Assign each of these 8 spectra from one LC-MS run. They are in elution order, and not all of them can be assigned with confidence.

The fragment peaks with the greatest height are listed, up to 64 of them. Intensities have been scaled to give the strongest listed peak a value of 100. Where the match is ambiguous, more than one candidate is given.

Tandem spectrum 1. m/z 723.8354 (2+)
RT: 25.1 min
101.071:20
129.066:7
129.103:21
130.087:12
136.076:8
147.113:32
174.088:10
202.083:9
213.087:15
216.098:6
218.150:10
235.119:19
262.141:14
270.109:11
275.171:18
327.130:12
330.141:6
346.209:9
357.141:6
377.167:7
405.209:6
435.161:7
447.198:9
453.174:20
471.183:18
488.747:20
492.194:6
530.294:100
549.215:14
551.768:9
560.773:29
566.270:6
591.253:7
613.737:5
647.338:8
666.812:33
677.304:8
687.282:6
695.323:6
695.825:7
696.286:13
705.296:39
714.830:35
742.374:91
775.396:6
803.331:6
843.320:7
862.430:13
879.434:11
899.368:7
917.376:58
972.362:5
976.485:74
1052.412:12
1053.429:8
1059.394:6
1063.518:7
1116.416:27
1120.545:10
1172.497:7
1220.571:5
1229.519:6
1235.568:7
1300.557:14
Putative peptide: GGPDGSPHPDPSAGAK
Certainty: 99%
Explained intensity: 79%
Protein match: Corneodesmosin (CDSN, Q15517)
Protein's organism: Homo sapiens
Neutral mass: 1445.656 Da
Fragment annotation: 530.29 y6, 742.37 y8, 976.49 y10, 917.38 b10, 705.30 b8, 714.83 precursor-H2O++, 666.81 y14++, 147.11 y1, 560.77 y12++, 129.10 y1-H2O, 488.75 y10++, 101.07 AG-CO internal, 453.17 b6-H2O, 235.12 PH internal, 275.17 y3, 471.18 b6, 213.09 PD internal, 1300.56 b15, 130.09 y1-NH3, 327.13 b4, 270.11 GPD internal, 879.43 y9, 218.15 y2, 1120.55 y12, 551.77 y12-H2O++, 346.21 y4, 447.20 PHPD internal, 677.30 a8, 899.37 b10-H2O, 1172.50 b13, 1235.57 y13, 695.83 y15++ isotope, 1063.52 y11, 591.25 PDGSPH internal, 129.07 AG internal, 687.28 b8-H2O, 357.14 PDGS internal, 216.10 SAG internal, 695.32 y15++, 1229.52 b14

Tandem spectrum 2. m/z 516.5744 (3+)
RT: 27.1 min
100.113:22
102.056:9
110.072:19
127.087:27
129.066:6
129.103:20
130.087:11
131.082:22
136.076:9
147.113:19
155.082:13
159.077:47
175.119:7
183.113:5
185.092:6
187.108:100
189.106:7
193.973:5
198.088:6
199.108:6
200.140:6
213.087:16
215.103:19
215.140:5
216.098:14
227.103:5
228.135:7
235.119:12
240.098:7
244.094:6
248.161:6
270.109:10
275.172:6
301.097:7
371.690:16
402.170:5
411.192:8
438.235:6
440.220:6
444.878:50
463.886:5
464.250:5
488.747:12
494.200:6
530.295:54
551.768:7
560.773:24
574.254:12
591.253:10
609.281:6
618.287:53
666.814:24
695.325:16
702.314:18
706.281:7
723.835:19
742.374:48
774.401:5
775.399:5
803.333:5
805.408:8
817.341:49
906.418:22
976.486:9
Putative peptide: TGGPDGSPHPDPSAGAK
Certainty: 99%
Explained intensity: 61%
Protein match: Corneodesmosin (CDSN, Q15517)
Protein's organism: Homo sapiens
Neutral mass: 1546.701 Da
Fragment annotation: 530.30 y6, 618.29 y13++, 444.88 y14+++, 742.37 y8, 159.08 b2, 127.09 GP-CO internal, 666.81 y14++, 560.77 y12++, 131.08 a2, 129.10 y1-H2O, 110.07 imm(H), 147.11 y1, 723.84 y16++, 213.09 PD internal, 695.33 y15++, 371.69 y8++, 216.10 b3, 155.08 GP internal, 235.12 PH internal, 488.75 y10++, 130.09 y1-NH3, 591.25 PDGSPH internal, 270.11 GPD internal, 976.49 y10, 551.77 y12-H2O++, 200.14 y2-H2O, 185.09 SP internal, 129.07 AG internal, 609.28 y13-H2O++, 275.17 y3, 440.22 y9++, 198.09 b3-H2O, 463.89 y15+++

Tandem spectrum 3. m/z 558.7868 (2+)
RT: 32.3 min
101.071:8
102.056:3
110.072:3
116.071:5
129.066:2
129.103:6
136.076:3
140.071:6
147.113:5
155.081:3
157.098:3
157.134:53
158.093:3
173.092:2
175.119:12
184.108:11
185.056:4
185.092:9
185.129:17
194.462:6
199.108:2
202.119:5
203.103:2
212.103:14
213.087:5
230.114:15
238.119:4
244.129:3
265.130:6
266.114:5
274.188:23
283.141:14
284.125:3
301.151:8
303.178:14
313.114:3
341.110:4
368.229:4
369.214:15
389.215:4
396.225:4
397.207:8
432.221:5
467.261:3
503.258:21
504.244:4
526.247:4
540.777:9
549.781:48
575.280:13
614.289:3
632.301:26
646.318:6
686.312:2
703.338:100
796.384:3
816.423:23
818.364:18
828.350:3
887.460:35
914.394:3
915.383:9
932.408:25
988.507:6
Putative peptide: QTAIAEAEQR
Certainty: 99%
Explained intensity: 67%
Neutral mass: 1115.559 Da
Fragment annotation: 703.34 y6, 157.13 AI-CO internal, 549.78 precursor-H2O++, 887.46 y8, 632.30 y5, 816.42 y7, 503.26 y4, 185.13 AI internal, 230.11 b2, 303.18 y2, 212.10 b2-H2O, 283.14 b3-H2O, 175.12 y1, 397.21 b4-NH3, 101.07 a1, 301.15 b3, 988.51 y9, 202.12 a2, 213.09 b2-NH3, 432.22 y3, 396.23 b4-H2O, 102.06 imm(E), 158.09 y1-NH3, 614.29 y5-H2O, 796.38 b8-H2O, 284.13 b3-NH3, 467.26 b5-H2O, 155.08 TA-H2O internal, 173.09 TA internal, 686.31 y6-NH3

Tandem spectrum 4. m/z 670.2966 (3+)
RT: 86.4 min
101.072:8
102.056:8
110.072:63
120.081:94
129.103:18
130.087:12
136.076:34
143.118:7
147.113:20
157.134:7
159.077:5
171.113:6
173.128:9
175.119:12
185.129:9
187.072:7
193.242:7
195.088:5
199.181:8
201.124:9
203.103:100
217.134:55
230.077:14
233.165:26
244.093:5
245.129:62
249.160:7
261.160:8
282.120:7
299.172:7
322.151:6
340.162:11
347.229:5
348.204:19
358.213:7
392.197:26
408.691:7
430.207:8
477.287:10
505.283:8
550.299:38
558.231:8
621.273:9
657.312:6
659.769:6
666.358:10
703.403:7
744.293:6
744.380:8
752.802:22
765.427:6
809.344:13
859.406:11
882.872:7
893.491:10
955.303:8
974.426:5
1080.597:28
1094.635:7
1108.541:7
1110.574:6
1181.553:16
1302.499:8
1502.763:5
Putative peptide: FPFIGEDDNDDGHPLHPS
Certainty: 99%
Explained intensity: 68%
Protein match: Proline-rich protein 27 (PRR27, Q6MZM9)
Protein's organism: Homo sapiens
Neutral mass: 2007.868 Da
Fragment annotation: 203.10 y2, 120.08 imm(F), 110.07 imm(H), 245.13 b2, 217.13 a2, 550.30 y5, 233.17 FI-CO internal, 392.20 b3, 752.80 y14++, 348.20 HPL internal, 230.08 DN internal, 809.34 y15++, 340.16 y3, 859.41 y8, 477.29 a4, 621.27 y17+++, 505.28 b4, 102.06 imm(E), 261.16 FI internal, 430.21 y8++, 744.38 y7, 187.07 GE internal, 143.12 IG-CO internal, 358.21 PFI internal, 882.87 y16++, 744.29 y14-NH3++, 171.11 IG internal, 322.15 y3-H2O, 659.77 y12++, 159.08 GE-CO internal, 974.43 y9, 195.09 GH internal

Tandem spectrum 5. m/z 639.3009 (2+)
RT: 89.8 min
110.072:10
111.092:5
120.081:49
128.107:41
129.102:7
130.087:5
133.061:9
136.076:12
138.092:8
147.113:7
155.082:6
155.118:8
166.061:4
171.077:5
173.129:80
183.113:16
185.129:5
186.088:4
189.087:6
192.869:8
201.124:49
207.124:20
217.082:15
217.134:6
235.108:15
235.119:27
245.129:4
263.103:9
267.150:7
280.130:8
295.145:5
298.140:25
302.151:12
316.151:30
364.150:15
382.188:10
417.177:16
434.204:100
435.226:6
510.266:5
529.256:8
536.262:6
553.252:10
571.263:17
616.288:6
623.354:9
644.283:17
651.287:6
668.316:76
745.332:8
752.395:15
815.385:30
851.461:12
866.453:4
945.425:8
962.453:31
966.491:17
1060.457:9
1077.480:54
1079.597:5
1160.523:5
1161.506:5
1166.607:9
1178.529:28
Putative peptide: VTDFFPHPGFN
Certainty: 99%
Explained intensity: 76%
Protein match: Kallikrein-9 (KLK9, Q9UKQ9)
Protein's organism: Homo sapiens
Neutral mass: 1276.587 Da
Fragment annotation: 434.20 y4, 173.13 a2, 668.32 y6, 1077.48 y9, 120.08 imm(F), 201.12 b2, 962.45 y8, 815.39 y7, 316.15 b3, 1178.53 y10, 235.12 PH internal, 298.14 b3-H2O, 207.12 PH-CO internal, 571.26 y5, 183.11 b2-H2O, 417.18 y4-NH3, 364.15 TDF internal, 217.08 TD internal, 302.15 PGF internal, 382.19 FPH internal, 110.07 imm(H), 1060.46 y9-NH3, 263.10 y2-NH3, 133.06 y1, 945.43 y8-NH3, 280.13 y2, 529.26 FFPH internal, 267.15 FF-CO internal, 189.09 TD-CO internal, 155.08 PG internal, 536.26 PHPGF internal, 651.29 y6-NH3, 217.13 FP-CO internal, 295.15 FF internal, 1160.52 y10-H2O, 1161.51 y10-NH3, 245.13 FP internal

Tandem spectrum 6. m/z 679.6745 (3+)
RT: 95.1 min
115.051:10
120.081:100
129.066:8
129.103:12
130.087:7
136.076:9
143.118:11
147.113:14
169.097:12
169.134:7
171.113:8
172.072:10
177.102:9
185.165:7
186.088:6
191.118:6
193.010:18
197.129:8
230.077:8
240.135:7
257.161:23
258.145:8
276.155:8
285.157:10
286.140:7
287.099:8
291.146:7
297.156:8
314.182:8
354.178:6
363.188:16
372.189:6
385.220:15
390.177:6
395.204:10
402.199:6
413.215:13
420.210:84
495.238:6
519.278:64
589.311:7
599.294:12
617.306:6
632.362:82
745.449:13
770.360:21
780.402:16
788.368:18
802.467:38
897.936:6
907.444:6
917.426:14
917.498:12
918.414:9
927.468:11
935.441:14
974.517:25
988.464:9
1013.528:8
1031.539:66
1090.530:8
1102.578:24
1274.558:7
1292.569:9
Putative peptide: GGGLGAGFGGGFAGGDGLLVGSEK
Certainty: 99%
Explained intensity: 83%
Protein match: Keratin, type I cytoskeletal 16 (KRT16, P08779)
Protein's organism: Homo sapiens
Neutral mass: 2036.002 Da
Fragment annotation: 120.08 imm(F), 420.21 y4, 632.36 y6, 1031.54 y11, 519.28 y5, 802.47 y8, 974.52 y10, 1102.58 y12, 257.16 a4, 770.36 b11-H2O, 788.37 b11, 363.19 y3, 385.22 a6, 935.44 b12, 917.43 b12-H2O, 147.11 y1, 413.22 b6, 745.45 y7, 917.50 y9, 129.10 y1-H2O, 599.29 b8-H2O, 143.12 GL-CO internal, 395.20 b6-H2O, 285.16 b4, 172.07 b3, 115.05 b2, 988.46 b13-H2O, 1292.57 b17, 230.08 GGD internal, 258.15 y2-H2O, 276.16 y2, 287.10 GGDG internal, 1013.53 y11-H2O, 171.11 GL internal, 129.07 GA internal, 286.14 DGL internal, 1274.56 b17-H2O, 589.31 a8, 130.09 y1-NH3, 907.44 a12, 186.09 GAG internal, 402.20 y4-H2O, 617.31 b8

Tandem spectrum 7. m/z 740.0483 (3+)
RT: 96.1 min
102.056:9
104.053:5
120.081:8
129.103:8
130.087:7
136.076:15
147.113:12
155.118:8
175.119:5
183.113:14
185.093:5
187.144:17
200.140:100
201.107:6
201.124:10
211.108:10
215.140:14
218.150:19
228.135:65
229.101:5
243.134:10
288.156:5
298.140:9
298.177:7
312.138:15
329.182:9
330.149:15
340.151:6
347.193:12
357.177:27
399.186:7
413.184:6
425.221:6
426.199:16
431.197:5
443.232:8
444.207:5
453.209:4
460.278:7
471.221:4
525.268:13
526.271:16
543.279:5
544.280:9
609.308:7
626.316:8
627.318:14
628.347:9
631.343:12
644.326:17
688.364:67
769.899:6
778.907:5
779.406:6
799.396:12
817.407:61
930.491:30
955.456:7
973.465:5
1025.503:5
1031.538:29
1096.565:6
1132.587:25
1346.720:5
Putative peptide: NLESVTPMTLTTLEGGNLEAK
Certainty: 99%
Explained intensity: 83%
Protein match: Lipocalin-1 (LCN1, P31025)
Protein's organism: Homo sapiens
Neutral mass: 2217.123 Da
Fragment annotation: 200.14 a2, 688.36 y7, 228.14 b2, 817.41 y8, 930.49 y9, 1031.54 y10, 357.18 b3, 1132.59 y11, 218.15 y2, 644.33 b6, 187.14 TL-CO internal, 426.20 b4-H2O, 312.14 TPM-H2O internal, 330.15 TPM internal, 215.14 TL internal, 525.27 b5-H2O, 631.34 y6, 799.40 y8-H2O, 147.11 y1, 347.19 y3, 201.12 y2-NH3, 243.13 LE internal, 211.11 b2-NH3, 329.18 a3, 102.06 imm(E), 544.28 PMTLT internal, 626.32 b6-H2O, 129.10 y1-H2O, 443.23 PMTL internal, 298.18 VTP internal, 460.28 y4, 955.46 b9-H2O, 130.09 y1-NH3, 779.41 y15-H2O++ isotope, 201.11 PM-CO internal, 340.15 b3-NH3, 104.05 imm(M), 229.10 PM internal, 973.47 b9, 1346.72 y13, 543.28 b5, 778.91 y15-H2O++, 444.21 b4, 431.20 TPMT internal, 288.16 SVT internal

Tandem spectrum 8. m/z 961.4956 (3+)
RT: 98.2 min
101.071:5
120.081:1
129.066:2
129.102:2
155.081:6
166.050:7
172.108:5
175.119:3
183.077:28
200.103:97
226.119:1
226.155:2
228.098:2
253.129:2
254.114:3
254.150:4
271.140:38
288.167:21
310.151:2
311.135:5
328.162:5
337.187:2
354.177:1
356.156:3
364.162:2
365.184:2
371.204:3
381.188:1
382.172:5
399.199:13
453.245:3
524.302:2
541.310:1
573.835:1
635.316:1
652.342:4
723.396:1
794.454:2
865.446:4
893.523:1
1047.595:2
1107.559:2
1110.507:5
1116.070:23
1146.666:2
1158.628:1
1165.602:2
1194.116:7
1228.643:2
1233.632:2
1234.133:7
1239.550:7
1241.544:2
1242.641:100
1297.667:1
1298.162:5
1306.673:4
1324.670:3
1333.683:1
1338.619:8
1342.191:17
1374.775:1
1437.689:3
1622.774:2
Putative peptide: KAAKKAAEFNSNLNRERMEERRAY
Certainty: 60%
Could also be: AQQAATWLSVQQTSHKALGPAGGAAMSSK (confidence 10%)
Neutral mass: 2881.465 Da
Fragment annotation under the best match: 1242.64 b12-H2O, 1342.19 y22++, 1298.16 y21-NH3++, 1306.67 y21++, 254.15 b3-NH3, 1228.64 b21-H2O++, 120.08 imm(F), 1297.67 y21-H2O++, 1333.68 y22-NH3++

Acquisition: The biological source of the sample is Homo sapiens. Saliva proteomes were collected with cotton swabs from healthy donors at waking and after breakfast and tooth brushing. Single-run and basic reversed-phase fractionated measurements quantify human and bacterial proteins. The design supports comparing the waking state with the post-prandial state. Sample conditions: material: saliva; clinical group: healthy; fraction: 2. Tandem mass spectra were obtained by HCD.